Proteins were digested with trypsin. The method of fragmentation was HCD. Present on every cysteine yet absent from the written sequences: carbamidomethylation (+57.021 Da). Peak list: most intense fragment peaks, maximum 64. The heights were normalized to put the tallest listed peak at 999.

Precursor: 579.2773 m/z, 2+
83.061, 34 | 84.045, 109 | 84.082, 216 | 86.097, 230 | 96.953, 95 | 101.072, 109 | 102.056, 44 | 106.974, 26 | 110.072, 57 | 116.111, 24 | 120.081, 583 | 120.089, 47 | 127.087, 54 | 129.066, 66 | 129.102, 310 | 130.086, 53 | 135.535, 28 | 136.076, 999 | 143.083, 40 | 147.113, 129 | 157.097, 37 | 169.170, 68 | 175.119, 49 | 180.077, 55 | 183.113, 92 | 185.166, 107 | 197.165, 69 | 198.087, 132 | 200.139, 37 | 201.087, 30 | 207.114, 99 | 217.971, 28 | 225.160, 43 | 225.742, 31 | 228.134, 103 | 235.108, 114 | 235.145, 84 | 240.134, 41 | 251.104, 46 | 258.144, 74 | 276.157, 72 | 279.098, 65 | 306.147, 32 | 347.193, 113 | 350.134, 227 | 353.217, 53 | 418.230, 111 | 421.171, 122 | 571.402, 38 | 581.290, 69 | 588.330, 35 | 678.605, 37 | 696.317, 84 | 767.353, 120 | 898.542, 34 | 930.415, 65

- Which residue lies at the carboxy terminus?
  Lysine, K.

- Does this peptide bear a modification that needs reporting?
  No, none to report.

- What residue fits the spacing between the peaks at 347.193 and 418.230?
  The gap amounts to 71.037; the matching residue is alanine (A) at residue mass 71.037.

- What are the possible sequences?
  #1 AGVYADYAAEK, probability 0.99

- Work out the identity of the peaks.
  84.045  imm(E-H2O)
84.082  imm(K-NH3)
101.072  a2
102.056  imm(E)
129.066  b2
129.102  y1-H2O
130.086  y1-NH3
136.076  imm(Y)
147.113  y1
200.139  a3
228.134  b3
258.144  y2-H2O
276.157  y2
306.147  internal YAA
347.193  y3
350.134  internal YAD
418.230  y4
421.171  internal ADYA
581.290  y5
696.317  y6
767.353  y7
930.415  y8